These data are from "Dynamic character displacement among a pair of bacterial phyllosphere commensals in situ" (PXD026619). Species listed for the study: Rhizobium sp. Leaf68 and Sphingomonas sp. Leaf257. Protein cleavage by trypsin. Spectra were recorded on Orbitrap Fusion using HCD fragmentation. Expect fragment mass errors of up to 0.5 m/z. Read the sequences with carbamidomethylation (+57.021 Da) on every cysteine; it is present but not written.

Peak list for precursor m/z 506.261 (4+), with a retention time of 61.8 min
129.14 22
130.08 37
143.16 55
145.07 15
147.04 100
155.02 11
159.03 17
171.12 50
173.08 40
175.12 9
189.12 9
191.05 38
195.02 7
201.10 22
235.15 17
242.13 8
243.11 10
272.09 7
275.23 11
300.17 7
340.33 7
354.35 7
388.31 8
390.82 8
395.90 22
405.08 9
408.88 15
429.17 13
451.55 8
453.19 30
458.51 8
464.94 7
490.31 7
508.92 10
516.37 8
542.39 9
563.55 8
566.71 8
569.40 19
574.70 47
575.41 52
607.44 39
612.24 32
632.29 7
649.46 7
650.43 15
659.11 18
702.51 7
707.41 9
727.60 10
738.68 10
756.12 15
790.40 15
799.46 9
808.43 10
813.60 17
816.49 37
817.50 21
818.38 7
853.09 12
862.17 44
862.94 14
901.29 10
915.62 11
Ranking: {"VAEPDGHGGWTVNQWLKK": 0.99}
Modified residues: none | Calculated mass: 2021.0119 Da | Source protein: 2,3,4,5-tetrahydropyridine-2,6-dicarboxylate N-succinyltransferase (dapD, A0ABU5LMS2) | Location: 45-62 | Measured neutral mass: 2021.015 Da | Residues whose order the peaks leave open: V1-A2, G8-W10, Q14-W15
Peak assignments:
m/z 147.04: y1
m/z 143.16: a2
m/z 575.41: y15+++
m/z 171.12: b2
m/z 862.17: y15++
m/z 816.49: y6
m/z 129.14: y1-H2O
m/z 817.50: y6 isotope
m/z 569.40: b6
m/z 659.11: y11++
m/z 813.60: y14++
m/z 159.03: imm. W
m/z 756.12: y13++
m/z 408.88: y6++
m/z 275.23: y2
m/z 915.62: y7
m/z 727.60: y12++
m/z 508.92: y8++
m/z 799.46: y6-NH3
m/z 388.31: y3
m/z 458.51: y7++
m/z 300.17: b3
m/z 702.51: y5
m/z 272.09: a3